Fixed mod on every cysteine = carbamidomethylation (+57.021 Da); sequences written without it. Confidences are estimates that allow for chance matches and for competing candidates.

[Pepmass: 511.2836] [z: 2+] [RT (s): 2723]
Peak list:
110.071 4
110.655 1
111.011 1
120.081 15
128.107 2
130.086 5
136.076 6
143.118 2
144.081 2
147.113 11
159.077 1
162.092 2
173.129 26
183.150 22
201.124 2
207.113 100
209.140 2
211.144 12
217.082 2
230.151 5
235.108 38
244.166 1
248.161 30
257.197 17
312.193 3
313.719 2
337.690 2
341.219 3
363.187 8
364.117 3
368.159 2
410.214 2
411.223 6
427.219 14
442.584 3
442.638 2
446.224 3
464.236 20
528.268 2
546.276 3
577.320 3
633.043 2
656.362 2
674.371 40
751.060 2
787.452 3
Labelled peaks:
147.11	y_1
248.16	y_2
363.19	y_3
464.24	y_4
577.32	y_5
674.37	y_6
337.69	y_6++
787.45	y_7
235.11	b_2
130.09	y_1-NH3
230.15	y_2-H2O
446.22	y_4-H2O
656.36	y_6-H2O
207.11	a_2
183.15	IP-CO internal
211.14	IP internal
217.08	TD internal
312.19	PIT internal
427.22	PITD internal
528.27	PITDT internal
120.08	imm. F
Ranked matches:
- SFIPITDTK | firm, 99%
Modifications: none
Monoisotopic mass: 1020.5492 Da
Backbone bonds with an ion: 7 of 8
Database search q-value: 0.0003
From protein: Uncharacterized protein (HMPREF9195_02279, A0AA87TE37)
Location: 291-299

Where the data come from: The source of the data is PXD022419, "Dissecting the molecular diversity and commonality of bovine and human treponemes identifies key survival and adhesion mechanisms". The peptides come from proteins digested with trypsin. Instrument for these spectra: Q Exactive.